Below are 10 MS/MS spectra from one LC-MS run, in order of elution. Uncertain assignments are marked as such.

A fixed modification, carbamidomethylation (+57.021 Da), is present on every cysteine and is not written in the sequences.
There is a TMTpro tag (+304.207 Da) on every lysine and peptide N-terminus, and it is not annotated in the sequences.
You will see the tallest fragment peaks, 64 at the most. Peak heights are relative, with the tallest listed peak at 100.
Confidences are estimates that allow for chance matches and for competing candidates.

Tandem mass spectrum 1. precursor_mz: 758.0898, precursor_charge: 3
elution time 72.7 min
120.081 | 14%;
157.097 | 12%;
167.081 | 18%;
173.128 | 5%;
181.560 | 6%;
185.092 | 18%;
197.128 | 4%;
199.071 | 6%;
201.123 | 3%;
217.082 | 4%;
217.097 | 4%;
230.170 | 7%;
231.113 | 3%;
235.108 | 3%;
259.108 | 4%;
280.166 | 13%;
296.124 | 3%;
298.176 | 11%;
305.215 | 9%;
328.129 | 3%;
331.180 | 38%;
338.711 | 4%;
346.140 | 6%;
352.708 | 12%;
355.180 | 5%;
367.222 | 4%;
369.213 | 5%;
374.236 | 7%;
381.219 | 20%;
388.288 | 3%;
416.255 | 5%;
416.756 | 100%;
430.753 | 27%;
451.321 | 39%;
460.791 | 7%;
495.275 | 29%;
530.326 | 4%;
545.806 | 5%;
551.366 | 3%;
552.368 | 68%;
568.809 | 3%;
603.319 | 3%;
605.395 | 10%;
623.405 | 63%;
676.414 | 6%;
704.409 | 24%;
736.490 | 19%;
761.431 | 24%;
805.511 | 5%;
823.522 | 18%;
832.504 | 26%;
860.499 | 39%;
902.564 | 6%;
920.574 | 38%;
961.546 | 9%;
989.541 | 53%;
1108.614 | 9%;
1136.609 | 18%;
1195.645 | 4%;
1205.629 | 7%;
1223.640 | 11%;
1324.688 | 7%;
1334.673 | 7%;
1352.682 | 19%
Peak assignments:
120.08 immonium F
305.22 cleaved tag
761.43 b(5)
832.50 a(6)
860.50 b(6)
961.55 b(7)
1108.61 b(8)
1324.69 b(10)-H2O
Rank 1: GWAAAVTFHPRAGAELRR selected as M+2 - 50%; alternatively other - 50%

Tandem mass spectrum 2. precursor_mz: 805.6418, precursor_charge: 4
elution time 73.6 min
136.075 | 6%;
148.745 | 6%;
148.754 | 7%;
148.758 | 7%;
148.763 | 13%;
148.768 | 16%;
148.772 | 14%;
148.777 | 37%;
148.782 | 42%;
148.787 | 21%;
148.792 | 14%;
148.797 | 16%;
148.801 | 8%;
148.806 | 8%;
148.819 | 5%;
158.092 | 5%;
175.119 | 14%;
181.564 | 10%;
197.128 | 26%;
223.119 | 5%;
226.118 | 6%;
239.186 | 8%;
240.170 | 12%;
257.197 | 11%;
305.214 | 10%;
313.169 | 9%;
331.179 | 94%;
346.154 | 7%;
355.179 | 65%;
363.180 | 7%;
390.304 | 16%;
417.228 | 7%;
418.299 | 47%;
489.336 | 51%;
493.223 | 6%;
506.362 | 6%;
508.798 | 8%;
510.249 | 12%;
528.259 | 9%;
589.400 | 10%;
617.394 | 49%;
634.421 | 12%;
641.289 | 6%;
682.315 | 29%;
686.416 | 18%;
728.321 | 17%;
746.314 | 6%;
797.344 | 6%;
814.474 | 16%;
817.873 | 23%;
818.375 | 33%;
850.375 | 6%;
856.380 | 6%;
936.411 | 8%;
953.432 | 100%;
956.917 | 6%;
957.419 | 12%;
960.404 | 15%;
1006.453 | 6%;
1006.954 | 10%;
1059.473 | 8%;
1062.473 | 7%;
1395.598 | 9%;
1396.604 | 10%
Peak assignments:
136.08 immonium Y
158.09 y(1)-NH3
175.12 y(1)
305.21 cleaved tag
346.15 y(3)-NH3
363.18 y(3)
493.22 y(4)-NH3
510.25 y(4)
641.29 y(5)
728.32 y(6)
856.38 y(7)
936.41 y(8)-NH3
953.43 y(8)
1395.60 y(12)
1396.60 y(12) M+1
Rank 1: VRLAQCQVYDMRPETDPQSMFGMR - 90%
Matched intensity: 20%
Cleavages seen: 8 of 23
Source protein: Nuclear pore complex protein Nup205 (NUP205, Q92621)

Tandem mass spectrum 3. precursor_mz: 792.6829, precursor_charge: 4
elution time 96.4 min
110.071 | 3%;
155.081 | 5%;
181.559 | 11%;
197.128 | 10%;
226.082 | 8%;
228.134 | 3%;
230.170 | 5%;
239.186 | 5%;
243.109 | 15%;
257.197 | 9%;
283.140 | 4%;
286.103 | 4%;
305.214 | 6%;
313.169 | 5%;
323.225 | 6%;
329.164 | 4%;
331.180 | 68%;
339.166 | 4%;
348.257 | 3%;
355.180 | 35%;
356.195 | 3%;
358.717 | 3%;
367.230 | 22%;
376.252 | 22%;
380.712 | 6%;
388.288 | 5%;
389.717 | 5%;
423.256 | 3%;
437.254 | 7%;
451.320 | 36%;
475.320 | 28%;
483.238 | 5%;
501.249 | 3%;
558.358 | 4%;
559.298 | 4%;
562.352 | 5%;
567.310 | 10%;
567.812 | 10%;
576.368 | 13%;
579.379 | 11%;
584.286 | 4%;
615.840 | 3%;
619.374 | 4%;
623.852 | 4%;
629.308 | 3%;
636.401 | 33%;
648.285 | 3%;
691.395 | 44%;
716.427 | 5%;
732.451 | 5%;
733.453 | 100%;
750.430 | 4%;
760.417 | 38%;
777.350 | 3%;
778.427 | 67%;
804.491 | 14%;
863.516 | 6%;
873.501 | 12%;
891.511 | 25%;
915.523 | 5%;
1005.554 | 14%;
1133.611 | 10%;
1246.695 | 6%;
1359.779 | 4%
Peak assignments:
305.21 cleaved tag
348.26 a(1)
376.25 b(1)
567.31 y(9)++
567.81 y(9)++ M+1
623.85 y(10)++
1133.61 y(9)
1246.70 y(10)
1359.78 y(11)
Rank 1: AASTAPSSTSTPAASSAGLIYIDPSNLRR selected as M+1 - 40%; alternatively LTGLVPRQPGAM[Oxidation]GVDSRTSCSPQK selected as M+1 - 15%; alternatively other - 45%

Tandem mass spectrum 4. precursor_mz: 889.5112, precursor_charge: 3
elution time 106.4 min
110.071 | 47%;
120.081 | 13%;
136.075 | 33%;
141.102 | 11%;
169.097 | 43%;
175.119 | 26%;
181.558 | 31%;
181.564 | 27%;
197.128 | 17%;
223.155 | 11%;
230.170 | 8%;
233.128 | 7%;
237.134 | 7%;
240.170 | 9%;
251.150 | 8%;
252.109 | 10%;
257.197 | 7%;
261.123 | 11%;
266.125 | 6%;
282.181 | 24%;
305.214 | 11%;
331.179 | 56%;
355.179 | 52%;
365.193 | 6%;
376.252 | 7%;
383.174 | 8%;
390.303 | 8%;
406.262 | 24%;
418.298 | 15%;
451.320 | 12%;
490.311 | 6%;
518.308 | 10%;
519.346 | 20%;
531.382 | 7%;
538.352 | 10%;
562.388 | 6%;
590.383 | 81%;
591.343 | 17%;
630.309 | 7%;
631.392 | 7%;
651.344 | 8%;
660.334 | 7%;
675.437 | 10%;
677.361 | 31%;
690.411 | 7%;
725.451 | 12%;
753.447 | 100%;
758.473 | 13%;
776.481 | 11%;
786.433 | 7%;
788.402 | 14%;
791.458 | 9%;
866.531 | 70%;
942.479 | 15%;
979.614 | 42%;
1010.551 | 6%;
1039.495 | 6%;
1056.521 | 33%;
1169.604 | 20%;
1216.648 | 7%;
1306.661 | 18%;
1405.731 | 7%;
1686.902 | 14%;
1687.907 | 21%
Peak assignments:
110.07 immonium H
136.08 immonium Y
141.10 internal PA-CO
169.10 internal PA
175.12 y(1)
223.16 internal HI-CO
233.13 internal PY-CO
237.13 internal VH
251.15 internal HI
252.11 internal NH
261.12 internal PY
266.13 internal HQ
282.18 internal LPA
305.21 cleaved tag
365.19 internal HIN
406.26 b(1)
518.31 internal PAIVH
519.35 b(2)
562.39 a(3)
590.38 b(3)
631.39 internal PAIVHI
660.33 y(5)-NH3
677.36 y(5)
725.45 a(4)
753.45 b(4)
866.53 b(5)
942.48 y(7)
979.61 b(6)
1039.50 y(8)-NH3
1056.52 y(8)
1169.60 y(9)
1306.66 y(10)
1405.73 y(11)
1686.90 y(14)
1687.91 y(14) M+1
Rank 1: TLAYLLPAIVHINHQPYLER selected as M+1 - 99%
Matched intensity: 66%
Cleavages seen: 13 of 19
Source protein: Probable ATP-dependent RNA helicase DDX17 (DDX17, Q92841)

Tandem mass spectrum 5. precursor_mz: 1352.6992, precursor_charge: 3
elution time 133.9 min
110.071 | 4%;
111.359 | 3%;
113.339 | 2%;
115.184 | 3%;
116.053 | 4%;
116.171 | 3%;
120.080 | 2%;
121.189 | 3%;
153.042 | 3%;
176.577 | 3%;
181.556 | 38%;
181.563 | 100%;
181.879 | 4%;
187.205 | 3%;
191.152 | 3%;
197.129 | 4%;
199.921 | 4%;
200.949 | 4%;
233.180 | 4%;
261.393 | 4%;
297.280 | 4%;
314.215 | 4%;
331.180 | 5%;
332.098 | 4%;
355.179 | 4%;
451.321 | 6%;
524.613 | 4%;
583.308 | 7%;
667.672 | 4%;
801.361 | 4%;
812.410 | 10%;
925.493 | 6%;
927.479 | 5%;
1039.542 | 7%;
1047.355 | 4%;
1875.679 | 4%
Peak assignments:
110.07 immonium H
451.32 y(1)
583.31 b(2)
812.41 b(4)
925.49 b(5)
927.48 y(5)
1039.54 b(6)
Rank 1: DYTQINVGNLELSANHNILQIVDVCMESEK selected as M+1 - 55%; alternatively other - 45%

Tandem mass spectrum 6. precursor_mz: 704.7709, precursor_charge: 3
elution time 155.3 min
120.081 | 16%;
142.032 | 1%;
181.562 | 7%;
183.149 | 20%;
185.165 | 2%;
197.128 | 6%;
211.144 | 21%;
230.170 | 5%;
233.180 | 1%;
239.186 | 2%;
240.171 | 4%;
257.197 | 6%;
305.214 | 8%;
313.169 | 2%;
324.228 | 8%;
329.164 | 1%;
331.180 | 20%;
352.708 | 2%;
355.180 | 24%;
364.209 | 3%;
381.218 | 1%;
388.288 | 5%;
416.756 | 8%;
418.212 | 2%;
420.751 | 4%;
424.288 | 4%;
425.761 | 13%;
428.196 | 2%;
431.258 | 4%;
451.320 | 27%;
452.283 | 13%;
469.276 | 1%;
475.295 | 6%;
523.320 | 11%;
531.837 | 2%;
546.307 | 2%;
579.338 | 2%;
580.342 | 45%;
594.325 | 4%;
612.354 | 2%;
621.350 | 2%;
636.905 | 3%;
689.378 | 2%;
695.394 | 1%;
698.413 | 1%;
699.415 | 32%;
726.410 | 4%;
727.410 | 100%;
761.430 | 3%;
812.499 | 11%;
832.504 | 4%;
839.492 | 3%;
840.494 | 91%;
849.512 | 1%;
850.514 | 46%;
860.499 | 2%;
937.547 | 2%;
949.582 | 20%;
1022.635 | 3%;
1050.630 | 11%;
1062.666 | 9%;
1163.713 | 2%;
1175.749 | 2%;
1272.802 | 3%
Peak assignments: none made
Rank 1: not identified

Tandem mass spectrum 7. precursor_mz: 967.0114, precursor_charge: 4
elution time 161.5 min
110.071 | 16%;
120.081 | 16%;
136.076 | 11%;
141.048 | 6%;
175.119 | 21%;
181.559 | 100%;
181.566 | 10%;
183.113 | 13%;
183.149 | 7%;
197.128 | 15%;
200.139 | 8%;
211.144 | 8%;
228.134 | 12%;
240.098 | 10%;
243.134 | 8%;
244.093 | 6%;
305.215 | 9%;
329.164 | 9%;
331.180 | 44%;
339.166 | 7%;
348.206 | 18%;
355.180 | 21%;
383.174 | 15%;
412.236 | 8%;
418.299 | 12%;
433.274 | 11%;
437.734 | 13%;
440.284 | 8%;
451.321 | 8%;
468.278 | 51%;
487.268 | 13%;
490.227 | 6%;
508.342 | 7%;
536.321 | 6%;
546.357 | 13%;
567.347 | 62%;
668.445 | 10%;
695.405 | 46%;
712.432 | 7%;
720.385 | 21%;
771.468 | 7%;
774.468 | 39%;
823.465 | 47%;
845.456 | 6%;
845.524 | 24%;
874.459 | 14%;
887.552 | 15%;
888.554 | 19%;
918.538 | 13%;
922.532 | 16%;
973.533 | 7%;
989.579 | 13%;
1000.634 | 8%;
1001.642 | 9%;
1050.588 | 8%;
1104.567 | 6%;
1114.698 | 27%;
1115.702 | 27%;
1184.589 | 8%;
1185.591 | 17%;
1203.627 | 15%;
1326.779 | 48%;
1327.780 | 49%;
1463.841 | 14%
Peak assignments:
110.07 immonium H
120.08 immonium F
136.08 immonium Y
175.12 y(1)
305.22 cleaved tag
348.21 internal IHP
440.28 a(1)
468.28 b(1)
536.32 y(4)
567.35 b(2)
695.41 b(3)
823.47 b(4)
845.52 y(7)
922.53 b(5)
1050.59 b(6)
1114.70 y(10)
1115.70 y(10) M+1
1326.78 y(12)
1327.78 y(12) M+1
1463.84 y(13)
Rank 1: YVQQVQVSCFNELEVCIHPDGVIPVLTFLR selected as M+1 - 85%; alternatively other - 15%
Matched intensity: 46%
Cleavages seen: 12 of 29
Source protein: NADH dehydrogenase [ubiquinone] iron-sulfur protein 3, mitochondrial (NDUFS3, O75489)

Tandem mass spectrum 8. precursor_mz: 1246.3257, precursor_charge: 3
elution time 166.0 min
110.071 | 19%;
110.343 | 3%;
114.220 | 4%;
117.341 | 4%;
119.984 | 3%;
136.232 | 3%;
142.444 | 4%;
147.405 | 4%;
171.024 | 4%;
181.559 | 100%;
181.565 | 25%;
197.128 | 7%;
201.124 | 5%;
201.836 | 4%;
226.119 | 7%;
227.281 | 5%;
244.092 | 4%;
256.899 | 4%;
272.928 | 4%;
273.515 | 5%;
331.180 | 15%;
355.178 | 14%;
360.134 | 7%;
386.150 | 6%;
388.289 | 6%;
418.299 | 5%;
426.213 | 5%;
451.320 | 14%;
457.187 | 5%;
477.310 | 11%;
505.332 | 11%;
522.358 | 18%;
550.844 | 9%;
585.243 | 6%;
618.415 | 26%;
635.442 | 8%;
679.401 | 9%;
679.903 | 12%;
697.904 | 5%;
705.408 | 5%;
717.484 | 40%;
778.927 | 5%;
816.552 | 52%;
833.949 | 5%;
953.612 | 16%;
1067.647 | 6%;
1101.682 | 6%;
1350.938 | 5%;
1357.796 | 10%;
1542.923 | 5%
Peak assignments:
110.07 immonium H
226.12 internal PQ
244.09 internal NE
355.18 internal WAP
360.13 internal QCA
386.15 internal PQC
426.21 internal APWA
451.32 y(1)
457.19 internal APQC
477.31 b(6)++
505.33 b(2)
522.36 y(2)
550.84 b(7)++
585.24 internal PQCAQ
618.42 b(3)
635.44 y(3)
679.40 b(9)++
679.90 b(9)++ M+1
717.48 b(4)
816.55 b(5)
953.61 b(6)
1357.80 b(9)
Rank 1: SLLVVHFWAPWAPQCAQMNEVMAELAK selected as M+2 - 85%; alternatively other - 15%
Matched intensity: 55%
Cleavages seen: 10 of 26
Source protein: Glutaredoxin-3 (GLRX3, O76003)

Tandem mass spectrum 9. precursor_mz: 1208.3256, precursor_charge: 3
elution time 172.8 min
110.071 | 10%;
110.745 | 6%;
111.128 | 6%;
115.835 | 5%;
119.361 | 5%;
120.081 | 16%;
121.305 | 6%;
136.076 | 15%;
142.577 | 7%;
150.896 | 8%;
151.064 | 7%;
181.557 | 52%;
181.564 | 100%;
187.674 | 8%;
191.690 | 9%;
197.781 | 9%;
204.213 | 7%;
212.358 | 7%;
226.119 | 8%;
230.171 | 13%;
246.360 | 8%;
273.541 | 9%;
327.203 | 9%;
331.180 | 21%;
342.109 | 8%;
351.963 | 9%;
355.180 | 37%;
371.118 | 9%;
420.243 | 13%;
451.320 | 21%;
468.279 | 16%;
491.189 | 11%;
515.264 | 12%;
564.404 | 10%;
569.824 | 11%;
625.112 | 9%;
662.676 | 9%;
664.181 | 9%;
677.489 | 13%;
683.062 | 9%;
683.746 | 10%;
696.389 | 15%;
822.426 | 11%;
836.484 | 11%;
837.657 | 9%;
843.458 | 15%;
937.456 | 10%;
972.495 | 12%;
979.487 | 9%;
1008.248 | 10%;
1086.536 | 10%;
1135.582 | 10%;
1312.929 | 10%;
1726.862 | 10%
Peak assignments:
110.07 immonium H
120.08 immonium F
136.08 immonium Y
420.24 b(1)
451.32 y(1)
564.40 y(2)
677.49 y(3)
696.39 b(3)
843.46 b(4)
972.50 b(5)
1086.54 b(7)
Rank 1: DLYFEGGVSSVYLWDLDHGFAGVILIK selected as M+1 - 90%
Matched intensity: 21%
Cleavages seen: 8 of 26
Source protein: F-actin-capping protein subunit beta (CAPZB, P47756)

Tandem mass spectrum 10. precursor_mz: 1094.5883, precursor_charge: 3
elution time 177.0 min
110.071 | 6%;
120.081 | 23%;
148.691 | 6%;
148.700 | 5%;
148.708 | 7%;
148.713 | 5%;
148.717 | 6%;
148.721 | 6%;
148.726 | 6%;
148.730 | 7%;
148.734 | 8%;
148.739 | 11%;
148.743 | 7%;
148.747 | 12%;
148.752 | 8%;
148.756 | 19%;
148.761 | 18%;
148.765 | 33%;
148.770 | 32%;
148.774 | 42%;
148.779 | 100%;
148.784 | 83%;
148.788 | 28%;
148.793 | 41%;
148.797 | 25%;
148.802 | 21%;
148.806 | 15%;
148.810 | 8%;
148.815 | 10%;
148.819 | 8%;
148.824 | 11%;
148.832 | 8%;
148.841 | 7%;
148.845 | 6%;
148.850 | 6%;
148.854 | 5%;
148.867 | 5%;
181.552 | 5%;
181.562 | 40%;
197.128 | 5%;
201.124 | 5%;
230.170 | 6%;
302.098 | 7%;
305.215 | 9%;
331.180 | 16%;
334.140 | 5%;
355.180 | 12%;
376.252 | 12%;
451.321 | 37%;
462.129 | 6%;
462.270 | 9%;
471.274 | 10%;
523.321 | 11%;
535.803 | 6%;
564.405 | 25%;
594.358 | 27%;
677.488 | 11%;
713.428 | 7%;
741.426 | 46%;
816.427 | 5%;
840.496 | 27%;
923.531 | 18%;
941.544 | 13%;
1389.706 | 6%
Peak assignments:
120.08 immonium F
302.10 internal ADD
305.22 cleaved tag
334.14 internal FAD
376.25 b(1)
451.32 y(1)
462.13 internal CGED
523.32 b(2)
564.41 y(2)
594.36 b(3)
677.49 y(3)
713.43 a(4)
741.43 b(4)
840.50 b(5)
923.53 b(6)-H2O
941.54 b(6)
1389.71 b(10)
Rank 1: AFAFVTFADDQIAQSLCGEDLIIK selected as M+1 - 85%; alternatively other - 15%
Matched intensity: 28%
Cleavages seen: 10 of 23
Source protein: TAR DNA-binding protein 43 (TARDBP, Q13148)

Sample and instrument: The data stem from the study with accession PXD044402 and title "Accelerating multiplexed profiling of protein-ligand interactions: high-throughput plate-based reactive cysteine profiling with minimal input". organism=Homo sapiens. Sample details: strain: HEK293T; material: cell lysate; extract: DBIA-labelled cysteine peptides, streptavidin enrichment. The digesting enzyme was trypsin. The spectra come from Orbitrap Eclipse, and fragmentation was by HCD.